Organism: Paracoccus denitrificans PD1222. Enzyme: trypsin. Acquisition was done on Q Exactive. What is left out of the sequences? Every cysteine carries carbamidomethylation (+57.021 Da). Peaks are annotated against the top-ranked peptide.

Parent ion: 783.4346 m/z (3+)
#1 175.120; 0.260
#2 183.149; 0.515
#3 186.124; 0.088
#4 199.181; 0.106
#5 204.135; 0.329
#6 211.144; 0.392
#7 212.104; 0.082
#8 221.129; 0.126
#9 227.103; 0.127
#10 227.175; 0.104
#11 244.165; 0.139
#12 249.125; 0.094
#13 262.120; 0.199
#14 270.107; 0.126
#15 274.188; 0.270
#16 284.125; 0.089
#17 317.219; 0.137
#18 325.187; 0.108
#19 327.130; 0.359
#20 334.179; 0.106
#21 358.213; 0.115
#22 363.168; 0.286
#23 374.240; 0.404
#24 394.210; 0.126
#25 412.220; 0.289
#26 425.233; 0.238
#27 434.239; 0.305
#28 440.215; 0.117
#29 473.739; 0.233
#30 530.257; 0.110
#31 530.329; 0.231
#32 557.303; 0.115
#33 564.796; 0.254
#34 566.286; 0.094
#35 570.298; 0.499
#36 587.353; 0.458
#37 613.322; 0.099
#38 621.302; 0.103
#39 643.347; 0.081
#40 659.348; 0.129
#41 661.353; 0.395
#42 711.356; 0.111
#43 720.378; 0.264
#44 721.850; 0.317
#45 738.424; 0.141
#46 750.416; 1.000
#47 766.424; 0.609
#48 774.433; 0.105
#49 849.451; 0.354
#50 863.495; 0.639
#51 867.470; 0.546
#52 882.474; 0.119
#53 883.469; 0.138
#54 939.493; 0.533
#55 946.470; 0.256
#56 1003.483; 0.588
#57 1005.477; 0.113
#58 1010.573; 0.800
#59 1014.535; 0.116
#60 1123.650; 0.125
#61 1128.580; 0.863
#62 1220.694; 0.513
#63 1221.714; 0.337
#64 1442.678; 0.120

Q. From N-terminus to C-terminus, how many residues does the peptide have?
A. 23 amino acid residues.

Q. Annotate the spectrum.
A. {"internal-PL-CO": 183.15, "y2-H2O": 186.12, "y2": 204.14, "internal-PL": 211.14, "internal-NP": 212.10, "internal-TF-CO": 221.13, "internal-TF": 249.13, "internal-FN": 262.12, "y3": 317.22, "internal-NPL": 325.19, "b7(2+)": 334.18, "internal-PLF": 358.21, "internal-TFN": 363.17, "y4": 374.24, "b9-H2O(2+)": 425.23, "b9(2+)": 434.24, "y6": 530.33, "b11(2+)": 564.80, "b6": 570.30, "y7": 587.35, "b12(2+)": 613.32, "b13-NH3(2+)": 661.35, "a8": 738.42, "y8": 750.42, "b8": 766.42, "b9-H2O": 849.45, "y9": 863.50, "b9": 867.47, "y10": 1010.57, "b10": 1014.54, "y11": 1123.65, "b11": 1128.58, "y12": 1220.69}

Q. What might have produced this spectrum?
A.
  RVAEGGPVTFNPLFLYGGVGLGK (probable)